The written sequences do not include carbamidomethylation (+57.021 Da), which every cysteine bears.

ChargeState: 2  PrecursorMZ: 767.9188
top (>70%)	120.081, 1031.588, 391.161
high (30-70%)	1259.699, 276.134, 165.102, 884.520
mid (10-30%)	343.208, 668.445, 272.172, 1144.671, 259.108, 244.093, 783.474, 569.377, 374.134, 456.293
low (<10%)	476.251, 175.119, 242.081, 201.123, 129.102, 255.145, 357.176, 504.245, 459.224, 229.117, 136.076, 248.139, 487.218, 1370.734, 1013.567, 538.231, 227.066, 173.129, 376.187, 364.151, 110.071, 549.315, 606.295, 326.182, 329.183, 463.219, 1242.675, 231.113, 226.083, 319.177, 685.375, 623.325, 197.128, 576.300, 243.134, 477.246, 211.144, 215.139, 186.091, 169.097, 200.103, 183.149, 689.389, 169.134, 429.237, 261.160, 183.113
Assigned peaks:
y1 +R: 175.119
y2 +P: 272.172
y3 +A: 343.208
y4 +L: 456.293
y5 +L: 569.377
y6 +V: 668.445
y7 +D: 783.474
y8 +T: 884.520
y9 +F: 1031.588
y10 +I: 1144.671
y11 +D: 1259.699
b2 +FQ: 276.134
b3 +D: 391.161
b4 +I: 504.245
y2-NH3: 255.145
y3-NH3: 326.182
y11-NH3: 1242.675
y12-NH3: 1370.734
y12-H2O²⁺: 685.375
b2-NH3: 259.108
b3-NH3: 374.134
b4-NH3: 487.218
a2: 248.139
a4: 476.251
internal-AP: 169.097
internal-DI-CO: 201.123
internal-DI: 229.117
internal-QD: 244.093
internal-IF: 261.160
internal-QDI: 357.176
internal-FTD: 364.151
internal-DIF: 376.187
internal-TDVL: 429.237
internal-FTDV: 463.219
immonium F: 120.081
Hits:
1. FQDIFTDVLLAPR (confidence 99%)
Formula: C72H111N17O20
Monoisotopic mass: 1533.8191 Da
Matched intensity: 86%
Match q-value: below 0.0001
Protein: Peptidase, M16 (Pitrilysin) family (MXAN_2091, Q1DAK3)
Position in protein: 154-166
Species: Myxococcus xanthus
Measured neutral mass: 1533.823 Da

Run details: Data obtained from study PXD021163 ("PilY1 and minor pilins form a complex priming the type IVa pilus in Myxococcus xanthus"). Origin (species): Myxococcus xanthus DK 1622. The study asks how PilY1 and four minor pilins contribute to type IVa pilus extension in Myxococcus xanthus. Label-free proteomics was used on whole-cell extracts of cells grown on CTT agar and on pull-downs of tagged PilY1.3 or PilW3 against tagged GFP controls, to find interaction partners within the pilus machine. Sample details: strain: DK1622 derivative. Digested with trypsin. Mass spectrometer used: Q Exactive.